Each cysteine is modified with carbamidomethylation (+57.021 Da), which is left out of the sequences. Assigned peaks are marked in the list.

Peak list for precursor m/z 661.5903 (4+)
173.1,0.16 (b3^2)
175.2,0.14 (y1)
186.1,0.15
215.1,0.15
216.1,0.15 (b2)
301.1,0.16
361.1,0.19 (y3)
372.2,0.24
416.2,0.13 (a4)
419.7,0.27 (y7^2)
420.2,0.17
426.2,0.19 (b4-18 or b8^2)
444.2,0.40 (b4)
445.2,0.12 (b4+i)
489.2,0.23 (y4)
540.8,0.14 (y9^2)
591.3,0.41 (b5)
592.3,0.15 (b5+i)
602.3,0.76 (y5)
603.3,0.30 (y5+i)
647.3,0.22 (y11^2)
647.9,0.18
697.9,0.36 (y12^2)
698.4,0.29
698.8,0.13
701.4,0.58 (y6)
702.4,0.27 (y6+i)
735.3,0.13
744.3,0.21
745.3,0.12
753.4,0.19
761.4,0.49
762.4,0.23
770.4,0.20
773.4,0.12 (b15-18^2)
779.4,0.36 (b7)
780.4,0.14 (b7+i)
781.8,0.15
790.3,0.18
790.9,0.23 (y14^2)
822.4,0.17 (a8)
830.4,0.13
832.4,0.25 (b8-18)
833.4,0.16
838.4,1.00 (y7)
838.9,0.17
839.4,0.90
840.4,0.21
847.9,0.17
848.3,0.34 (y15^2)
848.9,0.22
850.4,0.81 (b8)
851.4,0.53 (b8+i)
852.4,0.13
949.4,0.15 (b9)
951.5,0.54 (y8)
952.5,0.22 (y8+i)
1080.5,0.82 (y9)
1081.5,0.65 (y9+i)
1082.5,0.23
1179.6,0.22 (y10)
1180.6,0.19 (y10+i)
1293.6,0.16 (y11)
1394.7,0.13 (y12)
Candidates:
#1 KSEVFSTAVDGQTNVEIHVLQGER | 99%
Matched intensity: 68%

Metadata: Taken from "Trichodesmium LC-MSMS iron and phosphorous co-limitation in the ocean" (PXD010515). This sample is of Trichodesmium erythraeum IMS101 origin. Conditions of this sample: strain: IMS101. The protease used was trypsin. Spectra were acquired on Orbitrap Fusion. Fragment tolerance: 0.5 m/z.